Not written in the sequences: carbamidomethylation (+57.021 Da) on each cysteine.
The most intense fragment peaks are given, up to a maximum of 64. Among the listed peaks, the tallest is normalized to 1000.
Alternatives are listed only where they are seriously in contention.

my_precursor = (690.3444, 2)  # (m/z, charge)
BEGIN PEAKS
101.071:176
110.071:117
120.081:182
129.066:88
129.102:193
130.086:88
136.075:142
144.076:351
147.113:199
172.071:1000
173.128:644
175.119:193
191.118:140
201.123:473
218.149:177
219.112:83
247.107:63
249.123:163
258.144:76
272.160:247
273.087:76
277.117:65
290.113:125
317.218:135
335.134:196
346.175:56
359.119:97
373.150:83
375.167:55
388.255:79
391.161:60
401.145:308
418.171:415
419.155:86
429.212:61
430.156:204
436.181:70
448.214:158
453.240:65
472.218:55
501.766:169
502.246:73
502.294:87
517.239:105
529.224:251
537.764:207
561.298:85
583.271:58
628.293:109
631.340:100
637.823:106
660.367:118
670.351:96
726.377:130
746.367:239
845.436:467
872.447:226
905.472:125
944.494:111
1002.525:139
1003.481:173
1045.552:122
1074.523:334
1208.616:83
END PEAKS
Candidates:
#1 (carb)-QYTVVDENAVAK	firm
PTMs: carbamylation on the N-terminus
Backbone bonds with an ion: 11 of 11
Neutral mass: 1378.674 Da
Assignments: 172.071 (b1) | 201.123 (y2-17) | 845.436 (y8) | 418.171 (b3-18) | 144.076 (a1) | 746.367 (y7) | 430.156 (int(DENA)) | 147.113 (y1) | 335.134 (b2) | 129.102 (y1-18) | 218.149 (y2) | 101.071 (imm Q) | 136.075 (imm Y) | 317.218 (y3) | 1045.552 (y10) | 517.239 (b4-18) | 631.340 (y6) | 359.119 (int(DEN)) | 130.086 (y1-17) | 502.294 (y5) | 419.155 (b3-17) | 1208.616 (y11) | 388.255 (y4) | 436.181 (b3)

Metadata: Material from Homo sapiens was analysed. The sample: clinical group: histologically normal; time: adult; material: liver; extract: basic reversed-phase peptide fractionation; method: basic reversed-phase fractionation, LTQ Orbitrap Velos; fraction: 10. Fragmentation was carried out by HCD.